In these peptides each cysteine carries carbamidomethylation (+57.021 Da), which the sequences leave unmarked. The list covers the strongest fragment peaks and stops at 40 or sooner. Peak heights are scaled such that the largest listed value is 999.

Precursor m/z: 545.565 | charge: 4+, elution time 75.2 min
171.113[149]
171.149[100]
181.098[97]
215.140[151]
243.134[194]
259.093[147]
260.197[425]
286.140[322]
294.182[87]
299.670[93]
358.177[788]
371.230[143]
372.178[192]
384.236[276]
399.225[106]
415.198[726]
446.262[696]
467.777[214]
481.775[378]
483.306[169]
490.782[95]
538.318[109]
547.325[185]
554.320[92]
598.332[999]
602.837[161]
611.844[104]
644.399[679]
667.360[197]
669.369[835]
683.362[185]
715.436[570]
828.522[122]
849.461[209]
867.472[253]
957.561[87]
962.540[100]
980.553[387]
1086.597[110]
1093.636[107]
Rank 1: RLNVDAPTLLEELAVVGEIK
Estimated confidence: near certain
Lower-ranked matches: -
Theoretical neutral mass: 2178.2260 Da
Cleavages seen: 13 of 19
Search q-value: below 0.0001
Protein match: Hemin-degrading factor (GPY51_01925, A0A6L9JJ53)
Residues: 46-65
Species: Photorhabdus laumondii
Precursor neutral mass: 2178.231 Da
Stretches of unproven order: R1-N3, P7-T8, G17-E18, I19-K20
Fragment matches: 598.332 [b5]; 669.369 [b6]; 446.262 [y4]; 644.399 [y6]; 715.436 [y7]; 260.197 [y2]; 980.553 [b9]; 481.775 [b9-H2O^2]; 286.140 [VDA internal]; 384.236 [b3]; 867.472 [b8]; 849.461 [b8-H2O]; 667.360 [b12-H2O^2]; 243.134 [LE internal]; 372.178 [LEE internal]; 547.325 [b10^2]; 683.362 [PTLLEE internal]; 483.306 [b4]; 602.837 [b11-H2O^2]; 215.140 [TL internal]; 171.113 [AV internal]; 259.093 [EE internal]; 371.230 [y3-H2O]; 828.522 [y8]; 1086.597 [y10]; 538.318 [b10-H2O^2]; 1093.636 [b10]; 399.225 [VGEI internal]; 611.844 [b11^2]; 962.540 [b9-H2O]; 490.782 [b9^2]; 299.670 [b5^2]; 554.320 [PTLLE internal]; 957.561 [y9]

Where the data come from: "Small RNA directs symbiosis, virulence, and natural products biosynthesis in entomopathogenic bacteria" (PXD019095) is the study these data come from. The origin of the sample is Photorhabdus laumondii. Digestion was done with trypsin. Instrument for these spectra: Q Exactive.